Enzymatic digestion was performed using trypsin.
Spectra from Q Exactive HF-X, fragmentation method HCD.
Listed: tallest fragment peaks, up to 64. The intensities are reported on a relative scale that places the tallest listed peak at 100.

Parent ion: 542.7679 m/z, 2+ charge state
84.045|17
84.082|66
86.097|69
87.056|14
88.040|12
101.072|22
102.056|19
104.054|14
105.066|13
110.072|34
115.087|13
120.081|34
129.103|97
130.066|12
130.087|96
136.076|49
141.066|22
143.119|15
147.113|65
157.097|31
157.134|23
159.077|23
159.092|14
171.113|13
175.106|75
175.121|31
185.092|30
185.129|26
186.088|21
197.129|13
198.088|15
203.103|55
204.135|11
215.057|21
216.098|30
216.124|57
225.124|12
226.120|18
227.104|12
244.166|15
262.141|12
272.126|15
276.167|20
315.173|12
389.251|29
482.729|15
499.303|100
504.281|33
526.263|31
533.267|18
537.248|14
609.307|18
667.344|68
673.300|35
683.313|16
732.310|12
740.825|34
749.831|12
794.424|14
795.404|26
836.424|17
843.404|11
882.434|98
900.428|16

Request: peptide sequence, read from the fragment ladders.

Precursor m/z 542.7679, charge 2+, neutral mass 1083.521 Da.

From a start of water plus a proton (19.018), the y ions read from the C-terminal end:
y1 175.121: +156.103 = R
y2 276.167: +101.046 = T
y3 389.251: +113.084 = L/I
y4 504.281: +115.030 = D
y5 667.344: +163.063 = Y
y6 795.404: +128.060 = Q
y7 882.434: +87.030 = S
Last y -> MH+ (whole peptide): 202.09 = a mass that would fit A + M, or T + T

So far the sequence reads <gap 202.09>SQYDLTR, with masses in place of the unread parts. Leu and Ile weigh the same, so both are written L.

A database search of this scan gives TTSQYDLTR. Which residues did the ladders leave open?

- TT: calculated 202.095, observed 202.09
Its calculated mass is 1083.520 Da, and the precursor gives 1083.521.

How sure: confident
Assignments: 84.045 = imm(Q-NH3) | 86.097 = imm(L/I) | 88.040 = imm(D) | 101.072 = imm(Q) | 136.076 = imm(Y) | 175.106 = a2 | 175.121 = y1 | 185.092 = b2-H2O | 203.103 = b2 | 262.141 = a3 | 272.126 = b3-H2O | 276.167 = y2 | 389.251 = y3 | 504.281 = y4 | 667.344 = y5 | 795.404 = y6 | 882.434 = y7